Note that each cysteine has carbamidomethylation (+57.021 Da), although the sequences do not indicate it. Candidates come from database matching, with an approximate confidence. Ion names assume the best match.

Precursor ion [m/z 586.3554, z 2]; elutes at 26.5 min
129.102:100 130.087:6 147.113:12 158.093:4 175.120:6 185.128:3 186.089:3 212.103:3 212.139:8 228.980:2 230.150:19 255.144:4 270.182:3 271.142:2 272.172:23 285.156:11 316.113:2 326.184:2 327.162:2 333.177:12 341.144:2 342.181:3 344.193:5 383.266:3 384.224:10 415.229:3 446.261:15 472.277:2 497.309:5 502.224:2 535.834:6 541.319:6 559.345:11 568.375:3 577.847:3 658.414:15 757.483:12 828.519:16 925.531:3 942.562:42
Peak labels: 147.11 = y1 | 333.18 = y3 | 446.26 = y4 | 559.35 = y5 | 658.41 = y6 | 757.48 = y7 | 828.52 = y8 | 942.56 = y9 | 535.83 = y10^2 | 230.15 = b2 | 344.19 = b3 | 415.23 = b4 | 129.10 = y1-18 | 130.09 = y1-17 | 925.53 = y9-17 | 212.14 = b2-18 | 326.18 = b3-18 | 577.85 = prec-17^2 | 158.09 = internal NA-28 | 186.09 = internal NA | 270.18 = internal AVV | 285.16 = internal NAV | 383.27 = internal AVVI | 384.22 = internal NAVV
Candidate peptides:
#1 TKNAVVILGEK (confidence 99%)
Modified residues: none; Formula: C52H94N14O16; Monoisotopic mass: 1170.6972 Da; Mass error: -0.8 ppm; Bonds covered: 9 of 10; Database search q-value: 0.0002; Measured neutral mass: 1170.696 Da

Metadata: Recorded for this sample: organism: Metallosphaera javensis; material: whole cells; treatment: none (host monoculture). The peptides result from digestion with trypsin. Instrument: Orbitrap Exploris 480, HCD.